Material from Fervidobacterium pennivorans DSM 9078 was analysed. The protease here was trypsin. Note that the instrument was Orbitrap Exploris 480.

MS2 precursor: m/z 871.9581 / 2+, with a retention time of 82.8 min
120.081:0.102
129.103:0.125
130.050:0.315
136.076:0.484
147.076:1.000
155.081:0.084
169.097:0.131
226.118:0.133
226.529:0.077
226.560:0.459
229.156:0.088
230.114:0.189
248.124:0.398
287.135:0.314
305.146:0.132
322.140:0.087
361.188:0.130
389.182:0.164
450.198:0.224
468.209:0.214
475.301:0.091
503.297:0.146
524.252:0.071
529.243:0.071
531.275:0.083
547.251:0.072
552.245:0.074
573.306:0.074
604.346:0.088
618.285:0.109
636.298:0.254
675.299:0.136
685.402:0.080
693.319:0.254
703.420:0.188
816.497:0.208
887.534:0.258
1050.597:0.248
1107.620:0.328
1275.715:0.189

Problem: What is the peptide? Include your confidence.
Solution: KFNITVLAYGPAYGTQ
ID confidence: very strong, 99%

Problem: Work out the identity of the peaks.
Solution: 120.081 imm(F), 130.050 y1-NH3, 136.076 imm(Y), 147.076 y1, 155.081 int(GP), 169.097 int(PA), 226.118 int(GPA), 230.114 y2-H2O, 248.124 y2, 287.135 y3-H2O, 305.146 y3, 322.140 int(YGT), 389.182 int(AYGP), 450.198 y4-H2O, 468.209 y4, 475.301 a4, 503.297 b4, 604.346 b5, 618.285 y6-H2O, 636.298 y6, 685.402 b6-H2O, 693.319 y7, 703.420 b6, 816.497 b7, 887.534 b8, 1050.597 b9, 1107.620 b10, 1275.715 b12

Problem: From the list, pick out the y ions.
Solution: y1, y2, y3, y4, y6 and y7.

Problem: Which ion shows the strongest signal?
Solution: m/z 147.076: y1, the last residue (Q), charge 1+.

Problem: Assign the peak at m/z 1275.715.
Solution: m/z 1275.715, ion b12, the first 12 residues (KFNITVLAYGPA), charge 1+.

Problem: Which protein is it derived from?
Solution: ABC-type dipeptide transport system, periplasmic component (Ferpe_1837, H9UEE5), residues 289 to 304.